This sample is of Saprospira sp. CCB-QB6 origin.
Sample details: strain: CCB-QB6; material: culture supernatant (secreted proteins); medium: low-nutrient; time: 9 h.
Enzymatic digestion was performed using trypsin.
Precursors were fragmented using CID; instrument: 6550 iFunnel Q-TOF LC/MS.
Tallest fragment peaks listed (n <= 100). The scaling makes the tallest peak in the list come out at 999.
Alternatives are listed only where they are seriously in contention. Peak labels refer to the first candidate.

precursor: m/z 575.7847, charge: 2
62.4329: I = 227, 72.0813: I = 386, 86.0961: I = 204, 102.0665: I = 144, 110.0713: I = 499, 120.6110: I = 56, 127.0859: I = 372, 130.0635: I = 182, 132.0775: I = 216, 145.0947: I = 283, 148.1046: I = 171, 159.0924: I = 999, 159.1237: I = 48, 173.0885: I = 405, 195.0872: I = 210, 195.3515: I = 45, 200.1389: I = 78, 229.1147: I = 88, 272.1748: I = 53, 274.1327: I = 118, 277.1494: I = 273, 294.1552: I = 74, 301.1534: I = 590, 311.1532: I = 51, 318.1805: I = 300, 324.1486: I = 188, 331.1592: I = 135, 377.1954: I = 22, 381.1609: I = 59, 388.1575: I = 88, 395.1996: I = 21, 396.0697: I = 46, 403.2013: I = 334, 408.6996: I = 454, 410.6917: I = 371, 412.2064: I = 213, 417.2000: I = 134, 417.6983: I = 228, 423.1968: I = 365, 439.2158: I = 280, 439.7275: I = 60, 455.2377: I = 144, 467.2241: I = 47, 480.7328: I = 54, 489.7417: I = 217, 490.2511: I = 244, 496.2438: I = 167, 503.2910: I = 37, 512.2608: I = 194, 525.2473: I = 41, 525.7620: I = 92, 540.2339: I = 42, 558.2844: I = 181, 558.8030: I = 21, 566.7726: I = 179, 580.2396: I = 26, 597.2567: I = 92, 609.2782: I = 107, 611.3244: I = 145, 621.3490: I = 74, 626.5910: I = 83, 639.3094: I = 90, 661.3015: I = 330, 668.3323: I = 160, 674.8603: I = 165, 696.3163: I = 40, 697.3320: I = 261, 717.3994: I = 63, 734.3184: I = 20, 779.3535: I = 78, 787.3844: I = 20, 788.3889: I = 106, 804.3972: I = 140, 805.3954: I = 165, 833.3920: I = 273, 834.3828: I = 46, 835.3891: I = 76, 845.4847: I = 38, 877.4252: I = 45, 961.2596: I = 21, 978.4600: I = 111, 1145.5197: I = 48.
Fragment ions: 318.18 [y2] | 455.24 [y3] | 512.26 [y4] | 611.32 [y5] | 877.43 [y7] | 439.22 [y7^2] | 978.46 [y8] | 489.74 [y8^2] | 540.23 [b5] | 639.31 [b6] | 833.39 [b8] | 417.20 [b8^2] | 480.73 [y8-H2O^2] | 311.15 [b6-H2O^2] | 145.09 [a2] | 805.40 [a8] | 566.77 [parent-H2O^2] | 294.16 [int(VGH)] | 423.20 [int(HEVG)] | 467.22 [int(THEV)] | 72.08 [immonium V] | 86.10 [immonium L/I] | 110.07 [immonium H] | 159.09 [immonium W]
Top hit: TATHEVGHWL
P(correct): 0.99
Alternative assignments: none
PTMs: none
Molecular formula: C52H75N15O15
Explained intensity: 39%
Backbone bonds with an ion: 6 of 9
Precursor neutral mass: 1149.555 Da
Order taken from the database: T1-A2, H4-E5, W9-L10